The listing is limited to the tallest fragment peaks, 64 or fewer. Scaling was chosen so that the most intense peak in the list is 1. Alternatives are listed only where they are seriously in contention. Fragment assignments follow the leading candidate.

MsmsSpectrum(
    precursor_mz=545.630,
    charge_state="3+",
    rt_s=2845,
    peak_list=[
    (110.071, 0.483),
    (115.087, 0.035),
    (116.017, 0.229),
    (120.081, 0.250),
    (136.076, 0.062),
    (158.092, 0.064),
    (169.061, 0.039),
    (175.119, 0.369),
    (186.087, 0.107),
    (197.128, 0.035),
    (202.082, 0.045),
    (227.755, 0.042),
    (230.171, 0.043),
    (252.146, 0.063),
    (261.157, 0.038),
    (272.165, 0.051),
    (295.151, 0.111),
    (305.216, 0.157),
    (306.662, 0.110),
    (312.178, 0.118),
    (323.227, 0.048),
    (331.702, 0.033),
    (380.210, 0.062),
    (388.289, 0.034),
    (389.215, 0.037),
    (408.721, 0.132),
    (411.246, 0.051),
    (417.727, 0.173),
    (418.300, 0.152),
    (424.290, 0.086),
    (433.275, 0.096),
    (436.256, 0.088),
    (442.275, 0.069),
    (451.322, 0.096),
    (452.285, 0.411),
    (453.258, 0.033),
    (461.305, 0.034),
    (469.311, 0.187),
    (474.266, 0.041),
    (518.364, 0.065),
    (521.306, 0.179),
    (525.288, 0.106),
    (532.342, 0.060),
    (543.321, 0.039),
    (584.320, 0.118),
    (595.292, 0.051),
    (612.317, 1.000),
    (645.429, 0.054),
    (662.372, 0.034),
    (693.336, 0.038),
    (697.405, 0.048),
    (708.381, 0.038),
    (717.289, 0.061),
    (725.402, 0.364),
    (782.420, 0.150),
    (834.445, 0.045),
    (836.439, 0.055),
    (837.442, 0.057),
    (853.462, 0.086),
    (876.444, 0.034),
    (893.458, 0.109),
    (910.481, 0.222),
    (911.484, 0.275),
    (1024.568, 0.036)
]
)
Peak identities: 175.119 = y1 +R | 312.178 = y2 +H | 411.246 = y3 +V | 525.288 = y4 +N | 306.662 = y5 2+ +S | 853.462 = y7 +QL | 452.285 = b1 +[TMTpro]-F | 612.317 = b2 +C[Carbamidomethyl] | 725.402 = b3 +L | 782.420 = b4 +G | 910.481 = b5 +Q | 158.092 = y1-NH3 | 295.151 = y2-NH3 | 595.292 = y5-NH3 | 708.381 = y6-NH3 | 836.439 = y7-NH3 | 893.458 = b5-NH3 | 424.290 = a1 | 584.320 = a2 | 697.405 = a3 | 186.087 = GQ internal | 202.082 = SN internal | 110.071 = imm. H | 120.081 = imm. F | 305.216 = tag ion | 837.442 = y7-NH3 iso1
Proposed sequence: [TMTpro]-FC[Carbamidomethyl]LGQLSNVHR, 0.99
Chemical formula: C65[13C]7H116N20[15N]2O19S
Monoisotopic mass: 1633.8683 Da
Explained intensity: 62%
Bonds covered: 10 of 10
Protein match: Mothers against decapentaplegic homolog 4 (SMAD4, Q13485)
Species: Homo sapiens
Precursor neutral mass: 1633.868 Da
Stretches of unproven order: none

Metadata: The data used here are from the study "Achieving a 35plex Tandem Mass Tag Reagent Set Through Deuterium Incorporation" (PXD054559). The sample material stems from Homo sapiens. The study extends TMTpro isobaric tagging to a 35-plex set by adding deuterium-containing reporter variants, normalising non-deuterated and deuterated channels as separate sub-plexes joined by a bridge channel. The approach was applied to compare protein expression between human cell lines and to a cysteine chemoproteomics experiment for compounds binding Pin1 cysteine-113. Conditions of this sample: material: cells. Protease for the digest: trypsin. The fragmentation method was HCD.